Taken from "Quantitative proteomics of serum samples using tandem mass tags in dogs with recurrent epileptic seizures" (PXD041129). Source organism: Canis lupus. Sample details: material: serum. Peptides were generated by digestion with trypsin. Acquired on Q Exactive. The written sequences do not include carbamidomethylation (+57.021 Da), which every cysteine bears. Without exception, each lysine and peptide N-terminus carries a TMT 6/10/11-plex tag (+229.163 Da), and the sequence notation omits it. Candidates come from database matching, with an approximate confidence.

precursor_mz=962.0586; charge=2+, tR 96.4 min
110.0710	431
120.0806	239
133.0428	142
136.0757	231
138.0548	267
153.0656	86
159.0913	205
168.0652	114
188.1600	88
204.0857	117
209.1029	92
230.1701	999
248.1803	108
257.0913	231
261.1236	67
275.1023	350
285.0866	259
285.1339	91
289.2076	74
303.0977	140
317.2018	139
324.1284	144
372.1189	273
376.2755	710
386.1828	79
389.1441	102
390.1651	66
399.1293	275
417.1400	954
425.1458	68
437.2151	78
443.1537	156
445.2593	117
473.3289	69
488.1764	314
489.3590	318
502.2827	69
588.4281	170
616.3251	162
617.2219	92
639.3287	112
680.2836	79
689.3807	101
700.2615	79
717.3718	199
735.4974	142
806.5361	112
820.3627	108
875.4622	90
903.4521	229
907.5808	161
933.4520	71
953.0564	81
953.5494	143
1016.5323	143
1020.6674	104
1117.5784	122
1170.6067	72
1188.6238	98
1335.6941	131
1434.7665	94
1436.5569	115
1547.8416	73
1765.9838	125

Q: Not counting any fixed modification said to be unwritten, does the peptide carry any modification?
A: None.

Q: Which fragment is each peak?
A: 120.0806 (immonium F) | 159.0913 (immonium W) | 230.1701 (whole tag) | 289.2076 (a1) | 317.2018 (b1) | 376.2755 (y1) | 445.2593 (b2) | 489.3590 (y2) | 502.2827 (b3) | 588.4281 (y3) | 616.3251 (b4) | 689.3807 (a5) | 717.3718 (b5) | 735.4974 (y4) | 806.5361 (y5) | 875.4622 (a6) | 903.4521 (b6) | 907.5808 (y6) | 953.0564 (prec-18(2+)) | 953.5494 (prec-17(2+)) | 1016.5323 (b7) | 1020.6674 (y7) | 1117.5784 (b8) | 1170.6067 (b9-18) | 1188.6238 (b9) | 1335.6941 (b10) | 1434.7665 (b11) | 1547.8416 (b12)

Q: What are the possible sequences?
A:
- SQGNTWLTAFVLK (prob. 99%)

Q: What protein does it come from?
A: Pregnancy zone protein-like (LOC611458, A0A8P0NTM6), residues 1038 to 1050; the same sequence is also encoded elsewhere (other genes: 10).